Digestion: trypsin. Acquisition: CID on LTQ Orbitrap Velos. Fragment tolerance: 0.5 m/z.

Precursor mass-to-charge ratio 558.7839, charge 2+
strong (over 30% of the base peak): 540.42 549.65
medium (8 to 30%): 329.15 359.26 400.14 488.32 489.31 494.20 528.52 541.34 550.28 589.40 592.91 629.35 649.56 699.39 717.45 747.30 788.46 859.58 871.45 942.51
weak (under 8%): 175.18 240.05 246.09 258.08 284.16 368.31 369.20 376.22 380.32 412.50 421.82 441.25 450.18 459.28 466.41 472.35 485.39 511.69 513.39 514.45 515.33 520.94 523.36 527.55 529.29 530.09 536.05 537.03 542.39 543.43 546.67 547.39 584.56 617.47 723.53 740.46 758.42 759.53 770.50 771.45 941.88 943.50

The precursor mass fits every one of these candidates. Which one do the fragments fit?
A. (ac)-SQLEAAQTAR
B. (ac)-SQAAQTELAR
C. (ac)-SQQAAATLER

Choice B, (ac)-SQAAQTELAR.

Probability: 0.99
Identified fragments:
  549.65 precursor-H2O++
  717.45 y6
  788.46 y7
  400.14 b4
  589.40 y5
  329.15 b3
  629.35 b6
  488.32 y4
  942.51 b9
  359.26 y3
  859.58 y8
  871.45 b8
  699.39 y6-H2O
  740.46 b7-H2O
  240.05 b2-H2O
  758.42 b7
  175.18 y1
  770.50 y7-H2O
  759.53 b7 isotope
  943.50 b9 isotope
  258.08 b2